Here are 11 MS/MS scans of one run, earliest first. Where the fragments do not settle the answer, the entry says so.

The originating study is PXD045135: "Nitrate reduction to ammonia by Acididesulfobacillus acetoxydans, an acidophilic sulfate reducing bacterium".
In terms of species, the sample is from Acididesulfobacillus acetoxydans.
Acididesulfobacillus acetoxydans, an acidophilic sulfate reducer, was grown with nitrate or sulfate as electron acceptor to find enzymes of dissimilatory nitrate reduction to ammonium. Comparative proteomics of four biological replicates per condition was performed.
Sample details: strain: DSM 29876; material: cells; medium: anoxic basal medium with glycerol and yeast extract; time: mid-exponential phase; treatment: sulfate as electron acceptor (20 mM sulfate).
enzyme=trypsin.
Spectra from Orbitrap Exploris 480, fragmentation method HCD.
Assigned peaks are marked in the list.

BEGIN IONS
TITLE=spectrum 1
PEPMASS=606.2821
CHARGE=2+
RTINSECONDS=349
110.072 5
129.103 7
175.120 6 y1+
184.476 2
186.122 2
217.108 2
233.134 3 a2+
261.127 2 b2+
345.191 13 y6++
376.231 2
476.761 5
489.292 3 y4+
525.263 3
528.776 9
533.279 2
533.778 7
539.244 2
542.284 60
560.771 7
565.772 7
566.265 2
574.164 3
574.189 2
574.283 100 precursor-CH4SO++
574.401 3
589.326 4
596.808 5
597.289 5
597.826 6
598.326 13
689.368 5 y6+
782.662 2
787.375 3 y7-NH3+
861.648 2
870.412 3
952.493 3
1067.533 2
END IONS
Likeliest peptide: M(+15.99)LM(+15.99)DAETGRR, high
Calculated mass: 1210.5434 Da
Backbone bonds with an ion: 4 of 9
Source protein: Cyclic pyranopterin phosphate synthase (DEACI_0403, A0A8S0XAG3)
Taxon: Acididesulfobacillus acetoxydans

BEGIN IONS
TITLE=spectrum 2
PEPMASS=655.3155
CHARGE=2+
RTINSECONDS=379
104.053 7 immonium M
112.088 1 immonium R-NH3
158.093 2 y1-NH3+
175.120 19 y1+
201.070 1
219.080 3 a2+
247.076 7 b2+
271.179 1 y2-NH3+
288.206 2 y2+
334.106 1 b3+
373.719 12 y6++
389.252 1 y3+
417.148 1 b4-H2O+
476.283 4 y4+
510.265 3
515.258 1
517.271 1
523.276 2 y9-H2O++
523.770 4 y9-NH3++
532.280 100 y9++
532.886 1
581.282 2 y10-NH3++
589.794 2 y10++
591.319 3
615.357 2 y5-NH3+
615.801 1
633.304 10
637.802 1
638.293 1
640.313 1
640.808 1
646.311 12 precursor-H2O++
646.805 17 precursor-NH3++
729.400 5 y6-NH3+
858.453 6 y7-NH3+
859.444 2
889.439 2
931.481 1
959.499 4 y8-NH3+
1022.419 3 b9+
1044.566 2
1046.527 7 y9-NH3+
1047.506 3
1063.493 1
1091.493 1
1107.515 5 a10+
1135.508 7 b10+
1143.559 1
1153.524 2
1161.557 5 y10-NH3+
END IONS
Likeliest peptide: MDSTENRSTIR, very high
Calculated mass: 1308.6092 Da
Backbone bonds with an ion: 8 of 10
Source protein: Adenosylhomocysteinase (ahcY, A0A8S0W2Z2)
Taxon: Acididesulfobacillus acetoxydans

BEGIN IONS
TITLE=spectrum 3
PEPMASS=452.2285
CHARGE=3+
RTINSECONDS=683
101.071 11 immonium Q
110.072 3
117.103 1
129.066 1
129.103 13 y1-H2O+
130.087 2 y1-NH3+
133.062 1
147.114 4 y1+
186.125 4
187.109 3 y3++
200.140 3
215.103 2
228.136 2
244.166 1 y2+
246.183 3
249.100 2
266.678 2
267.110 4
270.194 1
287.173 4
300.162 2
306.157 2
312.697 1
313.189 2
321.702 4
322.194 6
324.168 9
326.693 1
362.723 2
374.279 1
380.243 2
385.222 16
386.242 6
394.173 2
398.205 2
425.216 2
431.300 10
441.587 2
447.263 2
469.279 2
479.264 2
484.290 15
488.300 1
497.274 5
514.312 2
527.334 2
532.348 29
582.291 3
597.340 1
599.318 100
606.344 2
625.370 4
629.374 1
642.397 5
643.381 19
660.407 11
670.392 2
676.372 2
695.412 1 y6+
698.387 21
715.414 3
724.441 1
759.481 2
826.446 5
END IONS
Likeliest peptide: DQTWEPKPEPK, high
Calculated mass: 1353.6565 Da
Backbone bonds with an ion: 4 of 10
Source protein: CRISPR-associated protein Csh2 (DEACI_0126, A0A8S0XCT7)
Taxon: Acididesulfobacillus acetoxydans

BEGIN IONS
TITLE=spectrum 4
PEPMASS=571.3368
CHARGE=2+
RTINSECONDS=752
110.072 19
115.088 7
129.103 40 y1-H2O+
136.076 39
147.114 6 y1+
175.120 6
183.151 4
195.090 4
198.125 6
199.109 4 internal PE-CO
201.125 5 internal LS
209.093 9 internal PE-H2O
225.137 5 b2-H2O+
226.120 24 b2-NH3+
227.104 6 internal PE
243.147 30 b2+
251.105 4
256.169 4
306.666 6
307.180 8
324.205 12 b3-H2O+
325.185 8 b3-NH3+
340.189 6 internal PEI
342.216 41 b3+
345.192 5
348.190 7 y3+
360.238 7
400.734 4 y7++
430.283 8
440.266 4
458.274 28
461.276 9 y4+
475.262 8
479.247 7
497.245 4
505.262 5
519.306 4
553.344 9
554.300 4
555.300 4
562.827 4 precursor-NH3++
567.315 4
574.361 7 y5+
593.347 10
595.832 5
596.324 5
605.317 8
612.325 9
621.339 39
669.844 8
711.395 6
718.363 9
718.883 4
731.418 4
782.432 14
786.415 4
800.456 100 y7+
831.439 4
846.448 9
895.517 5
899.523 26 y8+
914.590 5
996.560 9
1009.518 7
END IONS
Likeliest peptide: NKVPEILSNK, very high
Calculated mass: 1140.6503 Da
Backbone bonds with an ion: 6 of 9
Source protein: ATP-dependent Clp protease ATP-binding subunit signature (DEACI_0692, A0A8S0VVS2)
Taxon: Acididesulfobacillus acetoxydans
Probably mixed in: RSTIYPQM(+15.99)VGHTIAVHDGRK, charge 4, m/z 571.30; its peaks: 345.192 is b3+, 360.238 is y3+, 458.274 is b4+, 475.262 is y4+, 612.325 is y5+, 621.339 is b5+, 711.395 is y6+, 782.432 is y7+, 846.448 is b7+, 895.517 is y8+, 996.560 is y9+

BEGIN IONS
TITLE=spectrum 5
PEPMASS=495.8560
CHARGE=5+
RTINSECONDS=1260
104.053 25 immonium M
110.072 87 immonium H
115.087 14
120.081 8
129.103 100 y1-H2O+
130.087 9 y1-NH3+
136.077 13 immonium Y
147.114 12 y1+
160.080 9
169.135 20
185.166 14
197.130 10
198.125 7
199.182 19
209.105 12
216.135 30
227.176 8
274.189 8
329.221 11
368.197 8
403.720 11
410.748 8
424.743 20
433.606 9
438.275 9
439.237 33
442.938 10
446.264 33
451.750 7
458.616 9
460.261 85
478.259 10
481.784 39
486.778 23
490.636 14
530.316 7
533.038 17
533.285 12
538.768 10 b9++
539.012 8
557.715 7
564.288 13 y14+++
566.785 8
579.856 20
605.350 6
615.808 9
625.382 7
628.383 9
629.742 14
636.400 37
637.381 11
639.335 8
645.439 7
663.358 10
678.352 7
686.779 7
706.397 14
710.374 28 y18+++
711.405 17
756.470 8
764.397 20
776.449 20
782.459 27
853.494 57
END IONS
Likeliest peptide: MTNPVELKYSKDHDWAKVEGK, low

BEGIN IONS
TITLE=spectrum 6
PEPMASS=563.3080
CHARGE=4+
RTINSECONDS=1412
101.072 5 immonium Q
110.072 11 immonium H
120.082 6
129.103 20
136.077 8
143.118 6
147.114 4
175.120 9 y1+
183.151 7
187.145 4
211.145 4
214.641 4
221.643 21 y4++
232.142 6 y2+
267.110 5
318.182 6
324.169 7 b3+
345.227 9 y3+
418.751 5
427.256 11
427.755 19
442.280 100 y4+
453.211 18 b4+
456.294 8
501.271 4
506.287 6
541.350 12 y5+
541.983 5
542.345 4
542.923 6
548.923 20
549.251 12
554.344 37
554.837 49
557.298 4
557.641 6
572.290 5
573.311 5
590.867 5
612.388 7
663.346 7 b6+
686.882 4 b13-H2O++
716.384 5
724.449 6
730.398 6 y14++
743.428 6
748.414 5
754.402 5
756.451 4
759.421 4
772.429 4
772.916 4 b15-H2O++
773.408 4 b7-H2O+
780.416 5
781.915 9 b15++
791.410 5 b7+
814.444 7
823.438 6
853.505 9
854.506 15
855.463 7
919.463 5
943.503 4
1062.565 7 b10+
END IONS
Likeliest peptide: SVHEPLQTGLKSIDGM(+15.99)VPIGR, very high
Calculated mass: 2249.1838 Da
Backbone bonds with an ion: 11 of 20
Source protein: ATP synthase subunit alpha (atpA, A0A8S0W1Q7)
Taxon: Acididesulfobacillus acetoxydans

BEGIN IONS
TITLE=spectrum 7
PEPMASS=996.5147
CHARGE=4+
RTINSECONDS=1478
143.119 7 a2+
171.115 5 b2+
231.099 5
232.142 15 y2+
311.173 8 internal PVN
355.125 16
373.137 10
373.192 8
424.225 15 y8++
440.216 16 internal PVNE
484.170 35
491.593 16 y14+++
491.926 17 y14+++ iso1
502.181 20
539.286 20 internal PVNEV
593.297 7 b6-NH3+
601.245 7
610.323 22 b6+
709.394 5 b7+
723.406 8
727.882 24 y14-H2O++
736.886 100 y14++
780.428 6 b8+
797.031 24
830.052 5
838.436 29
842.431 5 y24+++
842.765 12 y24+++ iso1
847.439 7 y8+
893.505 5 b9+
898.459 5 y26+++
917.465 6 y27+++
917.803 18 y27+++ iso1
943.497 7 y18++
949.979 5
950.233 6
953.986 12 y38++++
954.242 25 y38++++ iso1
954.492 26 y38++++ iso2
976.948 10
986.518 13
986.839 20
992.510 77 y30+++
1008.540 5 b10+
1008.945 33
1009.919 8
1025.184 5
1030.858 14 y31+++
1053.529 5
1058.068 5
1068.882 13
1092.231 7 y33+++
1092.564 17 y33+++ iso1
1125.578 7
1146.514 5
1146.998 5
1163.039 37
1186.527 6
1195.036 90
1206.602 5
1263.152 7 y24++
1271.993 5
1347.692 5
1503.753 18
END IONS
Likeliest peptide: AVPVNEVALDPGAGPAPQADLDAKVDPRTVGDSGVRTDGR, high
Calculated mass: 3982.0144 Da
Backbone bonds with an ion: 13 of 39
Source protein: UPF0251 protein DEACI_1024 (DEACI_1024, A0A8S0WWQ1)
Taxon: Acididesulfobacillus acetoxydans

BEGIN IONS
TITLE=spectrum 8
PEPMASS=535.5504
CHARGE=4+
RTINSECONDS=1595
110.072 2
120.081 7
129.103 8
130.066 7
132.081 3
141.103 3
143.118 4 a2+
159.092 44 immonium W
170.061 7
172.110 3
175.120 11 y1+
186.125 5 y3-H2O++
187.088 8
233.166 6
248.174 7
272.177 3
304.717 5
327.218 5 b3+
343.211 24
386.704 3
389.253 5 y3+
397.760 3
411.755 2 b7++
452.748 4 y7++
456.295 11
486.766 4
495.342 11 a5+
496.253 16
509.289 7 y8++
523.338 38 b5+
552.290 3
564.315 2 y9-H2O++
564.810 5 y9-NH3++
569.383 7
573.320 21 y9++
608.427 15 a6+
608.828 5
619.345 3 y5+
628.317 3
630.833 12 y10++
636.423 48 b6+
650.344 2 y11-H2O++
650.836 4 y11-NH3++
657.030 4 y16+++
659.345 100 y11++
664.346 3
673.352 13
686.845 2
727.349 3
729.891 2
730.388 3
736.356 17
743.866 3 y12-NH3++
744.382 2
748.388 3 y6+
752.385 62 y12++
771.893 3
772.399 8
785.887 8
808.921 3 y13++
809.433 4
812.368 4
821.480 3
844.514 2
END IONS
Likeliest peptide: GIRPVLWGDQLRETELTR, very high
Calculated mass: 2138.1596 Da
Backbone bonds with an ion: 13 of 17
Source protein: glycerol-3-phosphate dehydrogenase (DEACI_1301, A0A8S0W2E3)
Taxon: Acididesulfobacillus acetoxydans

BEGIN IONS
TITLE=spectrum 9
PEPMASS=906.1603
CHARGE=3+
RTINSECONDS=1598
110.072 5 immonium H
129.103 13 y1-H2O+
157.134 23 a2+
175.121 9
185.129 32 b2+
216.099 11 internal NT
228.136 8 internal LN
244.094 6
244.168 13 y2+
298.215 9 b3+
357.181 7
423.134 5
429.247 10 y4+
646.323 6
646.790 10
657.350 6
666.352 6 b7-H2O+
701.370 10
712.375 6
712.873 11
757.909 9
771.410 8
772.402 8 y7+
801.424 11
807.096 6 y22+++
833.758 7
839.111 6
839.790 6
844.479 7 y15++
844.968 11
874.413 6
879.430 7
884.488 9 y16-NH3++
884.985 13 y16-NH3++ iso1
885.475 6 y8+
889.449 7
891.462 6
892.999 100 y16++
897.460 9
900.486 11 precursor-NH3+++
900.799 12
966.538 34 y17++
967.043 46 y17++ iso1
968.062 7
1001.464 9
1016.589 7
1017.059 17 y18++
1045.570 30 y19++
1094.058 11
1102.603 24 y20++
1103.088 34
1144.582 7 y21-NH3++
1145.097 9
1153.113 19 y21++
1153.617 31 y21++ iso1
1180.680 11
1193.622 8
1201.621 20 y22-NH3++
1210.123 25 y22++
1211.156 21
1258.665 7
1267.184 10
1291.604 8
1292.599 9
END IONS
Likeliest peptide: ALLNTNGTFPPEIRHLGINQTANPK, very high
Calculated mass: 2715.4456 Da
Backbone bonds with an ion: 13 of 24
Source protein: Xanthine and CO dehydrogenases maturation factor, XdhC/CoxF (DEACI_2474, A0A8S0Y391)
Taxon: Acididesulfobacillus acetoxydans

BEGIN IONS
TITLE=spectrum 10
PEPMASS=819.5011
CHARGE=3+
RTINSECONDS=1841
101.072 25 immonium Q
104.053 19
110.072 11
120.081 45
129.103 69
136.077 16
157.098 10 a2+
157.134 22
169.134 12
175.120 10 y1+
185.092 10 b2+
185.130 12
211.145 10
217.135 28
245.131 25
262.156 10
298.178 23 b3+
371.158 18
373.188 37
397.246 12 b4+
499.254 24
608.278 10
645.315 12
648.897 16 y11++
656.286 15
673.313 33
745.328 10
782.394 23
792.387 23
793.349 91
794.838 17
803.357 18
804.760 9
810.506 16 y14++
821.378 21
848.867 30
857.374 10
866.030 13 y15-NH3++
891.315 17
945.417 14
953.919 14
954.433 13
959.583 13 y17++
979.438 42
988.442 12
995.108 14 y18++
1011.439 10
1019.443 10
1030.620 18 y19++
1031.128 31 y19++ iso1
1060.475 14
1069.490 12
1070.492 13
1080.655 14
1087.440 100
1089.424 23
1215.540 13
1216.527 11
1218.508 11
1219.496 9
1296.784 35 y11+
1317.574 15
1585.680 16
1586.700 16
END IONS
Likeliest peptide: SPIVAAGIQPLIPSWKKPITIAR, high
Calculated mass: 2455.4679 Da
Backbone bonds with an ion: 8 of 22
Source protein: Isocitrate dehydrogenase [NADP] (DEACI_0879, A0A8S0XVD0)
Taxon: Acididesulfobacillus acetoxydans

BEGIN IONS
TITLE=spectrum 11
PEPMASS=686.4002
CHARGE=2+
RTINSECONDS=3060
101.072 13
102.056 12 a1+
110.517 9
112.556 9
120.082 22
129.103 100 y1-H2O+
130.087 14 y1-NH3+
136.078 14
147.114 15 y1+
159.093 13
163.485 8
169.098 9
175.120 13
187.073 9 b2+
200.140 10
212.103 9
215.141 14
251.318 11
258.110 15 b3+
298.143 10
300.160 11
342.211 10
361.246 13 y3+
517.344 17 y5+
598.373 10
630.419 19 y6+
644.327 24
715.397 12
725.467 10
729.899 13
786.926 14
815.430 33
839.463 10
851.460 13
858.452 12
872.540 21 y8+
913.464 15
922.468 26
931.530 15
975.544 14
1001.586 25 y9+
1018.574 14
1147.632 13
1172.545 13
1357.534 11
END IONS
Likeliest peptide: EGAIEELIGVLTK, high
Calculated mass: 1370.7657 Da
Backbone bonds with an ion: 8 of 12
Source protein: Metal-sensitive transcriptional repressor (DEACI_2380, A0A8S0VX91)
Taxon: Acididesulfobacillus acetoxydans